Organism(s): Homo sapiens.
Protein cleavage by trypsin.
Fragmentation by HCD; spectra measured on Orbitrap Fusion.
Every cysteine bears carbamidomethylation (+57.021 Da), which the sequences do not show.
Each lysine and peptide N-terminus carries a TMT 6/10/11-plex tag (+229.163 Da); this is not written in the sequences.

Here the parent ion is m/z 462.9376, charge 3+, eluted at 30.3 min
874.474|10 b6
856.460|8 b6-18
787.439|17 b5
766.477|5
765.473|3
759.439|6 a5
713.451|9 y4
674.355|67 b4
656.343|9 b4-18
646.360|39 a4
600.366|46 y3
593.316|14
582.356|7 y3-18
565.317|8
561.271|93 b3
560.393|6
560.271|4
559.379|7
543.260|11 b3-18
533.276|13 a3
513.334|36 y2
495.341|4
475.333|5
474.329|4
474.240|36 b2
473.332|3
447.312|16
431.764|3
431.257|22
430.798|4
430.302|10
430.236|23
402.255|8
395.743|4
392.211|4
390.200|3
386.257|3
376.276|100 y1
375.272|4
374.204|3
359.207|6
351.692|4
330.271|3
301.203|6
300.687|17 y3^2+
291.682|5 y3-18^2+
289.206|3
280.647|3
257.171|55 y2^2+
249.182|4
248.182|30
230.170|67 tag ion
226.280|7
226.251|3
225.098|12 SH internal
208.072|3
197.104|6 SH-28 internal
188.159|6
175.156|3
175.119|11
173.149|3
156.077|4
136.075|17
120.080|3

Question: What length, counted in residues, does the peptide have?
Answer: 8 residues.

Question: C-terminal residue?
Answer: Lysine (K)

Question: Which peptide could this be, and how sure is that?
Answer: EDSLLSHK 99%

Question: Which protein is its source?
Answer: Band 4.1-like protein 5 (EPB41L5, Q9HCM4), residues 580 to 587.

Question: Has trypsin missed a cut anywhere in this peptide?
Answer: It has none.